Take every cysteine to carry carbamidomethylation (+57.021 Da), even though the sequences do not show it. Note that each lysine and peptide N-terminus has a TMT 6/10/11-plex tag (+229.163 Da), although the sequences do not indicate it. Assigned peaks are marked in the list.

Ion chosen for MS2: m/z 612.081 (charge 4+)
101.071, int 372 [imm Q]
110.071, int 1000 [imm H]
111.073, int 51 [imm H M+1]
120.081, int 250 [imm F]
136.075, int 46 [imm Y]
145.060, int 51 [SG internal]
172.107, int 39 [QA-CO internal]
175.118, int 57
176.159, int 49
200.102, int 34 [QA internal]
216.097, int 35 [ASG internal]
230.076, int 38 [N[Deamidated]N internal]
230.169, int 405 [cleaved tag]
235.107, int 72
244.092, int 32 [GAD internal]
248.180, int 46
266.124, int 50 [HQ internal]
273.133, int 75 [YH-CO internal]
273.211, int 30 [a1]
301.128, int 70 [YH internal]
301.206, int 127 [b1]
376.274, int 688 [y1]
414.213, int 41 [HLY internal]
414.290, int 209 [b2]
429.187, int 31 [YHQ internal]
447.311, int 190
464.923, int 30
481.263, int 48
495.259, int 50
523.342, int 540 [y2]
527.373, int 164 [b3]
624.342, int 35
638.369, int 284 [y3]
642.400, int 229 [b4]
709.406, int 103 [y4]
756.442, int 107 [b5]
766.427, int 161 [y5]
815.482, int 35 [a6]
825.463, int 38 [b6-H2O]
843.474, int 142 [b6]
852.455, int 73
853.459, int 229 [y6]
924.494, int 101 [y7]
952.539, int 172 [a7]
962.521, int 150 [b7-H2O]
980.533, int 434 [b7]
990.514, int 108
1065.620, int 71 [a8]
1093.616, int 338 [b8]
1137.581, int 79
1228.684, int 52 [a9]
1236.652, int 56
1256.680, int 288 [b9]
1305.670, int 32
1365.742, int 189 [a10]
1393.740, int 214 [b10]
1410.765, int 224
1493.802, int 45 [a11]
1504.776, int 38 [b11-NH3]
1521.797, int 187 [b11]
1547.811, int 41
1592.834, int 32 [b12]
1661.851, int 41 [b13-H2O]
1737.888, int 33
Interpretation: ALLN[Deamidated]NSHLYHQASGADFK
Certainty: secure
Next best: none in contention
PTMs: deamidation on N4
Chemical formula: C104[13C]8H171N27[15N]2O32
Calculated mass: 2444.2854 Da
Share of listed intensity explained: 87%
Bond coverage: 17 of 17
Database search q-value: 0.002
Protein: Dihydrolipoyl dehydrogenase (NEMVEDRAFT_v1g177276, A7RFT6)
Protein's organism: Nematostella vectensis

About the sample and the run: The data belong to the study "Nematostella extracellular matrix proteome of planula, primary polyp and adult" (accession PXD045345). Sample source (organism): Nematostella vectensis. Sample details: material: decellularized mesoglea (extracellular matrix). Protease for the digest: trypsin. MS instrument: Q Exactive.